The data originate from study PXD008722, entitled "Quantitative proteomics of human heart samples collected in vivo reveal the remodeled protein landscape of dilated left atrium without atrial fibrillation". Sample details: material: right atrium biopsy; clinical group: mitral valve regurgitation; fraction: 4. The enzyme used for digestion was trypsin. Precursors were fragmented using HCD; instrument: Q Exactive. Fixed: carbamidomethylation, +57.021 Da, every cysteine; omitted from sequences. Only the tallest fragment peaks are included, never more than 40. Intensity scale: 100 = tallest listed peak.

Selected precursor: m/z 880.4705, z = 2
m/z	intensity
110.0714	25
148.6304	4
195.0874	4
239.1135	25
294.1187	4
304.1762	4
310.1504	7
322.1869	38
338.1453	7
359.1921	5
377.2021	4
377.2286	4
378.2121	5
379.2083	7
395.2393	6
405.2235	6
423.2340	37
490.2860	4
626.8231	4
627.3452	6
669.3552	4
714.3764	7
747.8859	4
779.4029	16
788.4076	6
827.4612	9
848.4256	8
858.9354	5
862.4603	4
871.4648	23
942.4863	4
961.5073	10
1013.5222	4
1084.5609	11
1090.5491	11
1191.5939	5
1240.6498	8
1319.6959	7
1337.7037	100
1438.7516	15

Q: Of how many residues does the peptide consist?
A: It has 17 residues.

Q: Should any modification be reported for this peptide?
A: No, nothing to report.

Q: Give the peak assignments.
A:
y3 +ETK 377.2021
y4 +I 490.2860
y5 +H 627.3452
y6 +S 714.3764
y7 +L 827.4612
y8 +D 942.4863
y9 +A 1013.5222
y10 +A 1084.5609
y12 +GV 1240.6498
y13 +P 1337.7037
y13^2+ 669.3552
y14 +T 1438.7516
y15^2+ +H 788.4076
b3 +IAH 322.1869
b4 +T 423.2340
y3-H2O 359.1921
y13-H2O 1319.6959
y15-H2O^2+ 779.4029
b3-H2O 304.1762
b4-H2O 405.2235
b13-H2O^2+ 626.8231
b15-H2O^2+ 747.8859
a4 395.2393
precursor-H2O^2+ 871.4648
int(HT) 239.1135
int(AHT) 310.1504
immonium H 110.0714

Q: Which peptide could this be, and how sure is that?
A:
1. IAHTPGVAADLSHIETK [0.99]

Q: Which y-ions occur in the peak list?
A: y3, y4, y5, y6, y7, y8, y9, y10, y12, y13, y14 and y15.

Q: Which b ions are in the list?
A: b3 and b4.